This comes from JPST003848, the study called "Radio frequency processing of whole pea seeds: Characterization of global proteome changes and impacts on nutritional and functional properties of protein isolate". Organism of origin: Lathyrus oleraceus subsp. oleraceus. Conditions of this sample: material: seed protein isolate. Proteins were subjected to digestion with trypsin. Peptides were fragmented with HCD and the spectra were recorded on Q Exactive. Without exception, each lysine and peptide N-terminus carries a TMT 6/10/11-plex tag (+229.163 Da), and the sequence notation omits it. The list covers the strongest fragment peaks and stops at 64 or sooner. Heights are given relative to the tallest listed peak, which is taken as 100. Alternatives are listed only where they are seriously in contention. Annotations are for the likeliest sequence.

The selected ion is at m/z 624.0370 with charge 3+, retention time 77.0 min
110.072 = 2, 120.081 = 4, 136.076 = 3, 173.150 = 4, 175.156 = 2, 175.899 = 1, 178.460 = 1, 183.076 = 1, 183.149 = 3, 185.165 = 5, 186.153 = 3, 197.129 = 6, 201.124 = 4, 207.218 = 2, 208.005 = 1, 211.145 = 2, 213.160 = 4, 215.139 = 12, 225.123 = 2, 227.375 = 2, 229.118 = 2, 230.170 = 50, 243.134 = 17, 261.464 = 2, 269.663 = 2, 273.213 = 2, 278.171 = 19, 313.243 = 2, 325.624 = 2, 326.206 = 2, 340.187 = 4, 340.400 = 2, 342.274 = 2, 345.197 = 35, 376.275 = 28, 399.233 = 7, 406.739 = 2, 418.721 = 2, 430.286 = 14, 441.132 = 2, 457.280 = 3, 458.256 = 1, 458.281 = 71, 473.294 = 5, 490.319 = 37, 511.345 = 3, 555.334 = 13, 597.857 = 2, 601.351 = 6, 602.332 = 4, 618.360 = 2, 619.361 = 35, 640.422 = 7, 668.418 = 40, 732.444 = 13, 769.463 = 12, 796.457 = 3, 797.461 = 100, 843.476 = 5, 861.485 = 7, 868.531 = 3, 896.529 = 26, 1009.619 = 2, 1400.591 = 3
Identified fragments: 797.461 (b5+); 458.281 (b2+); 230.170 (intact tag); 668.418 (b4+); 490.319 (y2+); 619.361 (y3+); 345.197 (b1+); 376.275 (y1+); 896.529 (b6+); 243.134 (int IE); 430.286 (a2+); 732.444 (y4+); 555.334 (b3+); 769.463 (a5+); 215.139 (int IE-CO); 640.422 (a4+); 861.485 (y5+); 601.351 (y3-H2O+); 473.294 (y2-NH3+); 843.476 (y5-H2O+); 185.165 (int VL-CO); 340.187 (int PIE); 213.160 (int VL); 602.332 (y3-NH3+); 201.124 (int EV-CO); 868.531 (a6+); 183.149 (int IP-CO); 618.360 (p-NH3+++); 1009.619 (b7+); 225.123 (int IE-H2O); 229.118 (int EV); 211.145 (int IP)
Ranked matches:
* DIPIEVLELENK (prob. 99%)
Mods: only the fixed ones | Monoisotopic mass: 1869.0865 Da | Precursor mass error: +1.4 ppm | Intensity explained: 86% | Protein: Eukaryotic translation initiation factor 3 subunit B (KIW84_051174, A0A9D4WLU4) | Residues: 452-463 | Precursor neutral mass: 1869.089 Da